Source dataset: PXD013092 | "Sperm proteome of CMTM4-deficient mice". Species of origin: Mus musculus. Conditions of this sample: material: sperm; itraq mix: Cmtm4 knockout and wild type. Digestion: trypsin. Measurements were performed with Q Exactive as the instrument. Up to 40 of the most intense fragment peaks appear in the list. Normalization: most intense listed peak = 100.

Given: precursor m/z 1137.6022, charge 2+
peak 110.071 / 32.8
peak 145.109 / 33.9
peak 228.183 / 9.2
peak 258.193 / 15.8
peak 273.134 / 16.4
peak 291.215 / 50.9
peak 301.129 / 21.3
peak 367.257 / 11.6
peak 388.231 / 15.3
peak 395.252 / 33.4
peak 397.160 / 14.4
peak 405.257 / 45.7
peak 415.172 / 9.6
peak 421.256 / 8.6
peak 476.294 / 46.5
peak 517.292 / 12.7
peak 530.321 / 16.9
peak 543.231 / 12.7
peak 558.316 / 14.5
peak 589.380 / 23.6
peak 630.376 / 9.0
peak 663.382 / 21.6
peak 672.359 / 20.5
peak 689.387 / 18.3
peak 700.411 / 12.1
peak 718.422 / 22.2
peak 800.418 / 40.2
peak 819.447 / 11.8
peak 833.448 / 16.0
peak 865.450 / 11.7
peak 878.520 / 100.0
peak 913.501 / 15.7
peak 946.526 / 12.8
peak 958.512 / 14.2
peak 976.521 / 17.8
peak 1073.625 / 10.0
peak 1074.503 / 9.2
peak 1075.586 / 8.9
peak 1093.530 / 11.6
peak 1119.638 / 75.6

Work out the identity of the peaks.
291.215: y1 +K(+144.10)
405.257: y2 +N
476.294: y3 +A
589.380: y4 +L
718.422: y5 +E
833.448: y6 +D
946.526: y7 +L
258.193: b1 +(+144.10)-L
395.252: b2 +H
558.316: b3 +Y
672.359: b4 +N
800.418: b5 +Q
913.501: b6 +L
388.231: y2-NH3
700.411: y5-H2O
367.257: a2
530.321: a3
273.134: internal HY-CO
301.129: internal HY
415.172: internal HYN
543.231: internal HYNQ
110.071: imm. H
145.109: intact tag

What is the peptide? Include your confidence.
(+144.10)-LHYNQLSQAELDELANK(+144.10) (prob. 99%)

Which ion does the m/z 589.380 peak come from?
Ion: y4. m/z: 589.380. Corresponds to the last 4 residues (LANK), charge 1+.

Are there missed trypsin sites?
None were missed.